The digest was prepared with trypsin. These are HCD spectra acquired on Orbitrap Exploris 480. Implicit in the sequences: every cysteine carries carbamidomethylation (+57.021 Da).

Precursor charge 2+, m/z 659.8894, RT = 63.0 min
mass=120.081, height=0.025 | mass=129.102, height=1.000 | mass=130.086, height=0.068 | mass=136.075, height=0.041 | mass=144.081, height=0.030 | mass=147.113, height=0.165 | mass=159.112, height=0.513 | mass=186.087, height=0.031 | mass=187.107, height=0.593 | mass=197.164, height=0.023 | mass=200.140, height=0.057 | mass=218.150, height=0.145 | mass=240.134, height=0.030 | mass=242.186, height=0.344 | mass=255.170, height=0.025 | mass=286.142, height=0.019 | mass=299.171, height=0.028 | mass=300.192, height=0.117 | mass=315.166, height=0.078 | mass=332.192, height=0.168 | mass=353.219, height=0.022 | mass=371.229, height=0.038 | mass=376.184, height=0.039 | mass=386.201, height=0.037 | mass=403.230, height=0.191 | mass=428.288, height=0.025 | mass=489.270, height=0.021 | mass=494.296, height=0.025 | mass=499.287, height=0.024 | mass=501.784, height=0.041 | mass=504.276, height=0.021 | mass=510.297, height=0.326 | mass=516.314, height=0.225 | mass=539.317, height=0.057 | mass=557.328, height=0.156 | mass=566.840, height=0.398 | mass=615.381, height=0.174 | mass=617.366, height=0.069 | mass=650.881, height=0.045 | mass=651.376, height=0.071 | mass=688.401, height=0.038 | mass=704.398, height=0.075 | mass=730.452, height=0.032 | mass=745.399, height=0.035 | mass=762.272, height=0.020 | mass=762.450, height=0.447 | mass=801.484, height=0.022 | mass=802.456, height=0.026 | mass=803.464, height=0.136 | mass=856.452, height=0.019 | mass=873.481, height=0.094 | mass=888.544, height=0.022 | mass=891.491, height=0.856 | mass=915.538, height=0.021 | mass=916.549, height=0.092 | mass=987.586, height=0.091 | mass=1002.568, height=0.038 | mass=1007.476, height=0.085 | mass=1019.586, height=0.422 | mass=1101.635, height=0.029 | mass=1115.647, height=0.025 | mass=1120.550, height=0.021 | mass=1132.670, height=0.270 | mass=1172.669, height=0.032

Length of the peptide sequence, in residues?
12 residues long.

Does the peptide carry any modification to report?
No, there is none to report.

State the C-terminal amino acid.
That is lysine (K).

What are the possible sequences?
SVLKEFVLANAK
Estimated confidence: 0.99

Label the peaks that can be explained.
F immonium 120.081
y(1)-H2O+ 129.102
y(1)-NH3+ 130.086
y(1)+ 147.113
a(2)+ 159.112
internal-AN 186.087
b(2)+ 187.107
y(2)-H2O+ 200.140
y(2)+ 218.150
internal-LK 242.186
internal-LAN 299.171
b(3)+ 300.192
y(3)-NH3+ 315.166
y(3)+ 332.192
internal-LKE-H2O 353.219
internal-LKE 371.229
internal-EFV 376.184
y(4)-NH3+ 386.201
y(4)+ 403.230
b(4)+ 428.288
internal-EFVL 489.270
b(9)++ 494.296
y(5)-NH3+ 499.287
y(9)-NH3++ 501.784
y(9)++ 510.297
y(5)+ 516.314
b(5)-H2O+ 539.317
b(5)+ 557.328
y(10)++ 566.840
y(6)+ 615.381
prec-H2O++ 650.881
prec-NH3++ 651.376
b(6)+ 704.398
y(7)+ 762.450
b(7)+ 803.464
y(8)-H2O+ 873.481
y(8)+ 891.491
b(8)+ 916.549
b(9)+ 987.586
y(9)-NH3+ 1002.568
y(9)+ 1019.586
b(10)+ 1101.635
y(10)-NH3+ 1115.647
y(10)+ 1132.670
b(11)+ 1172.669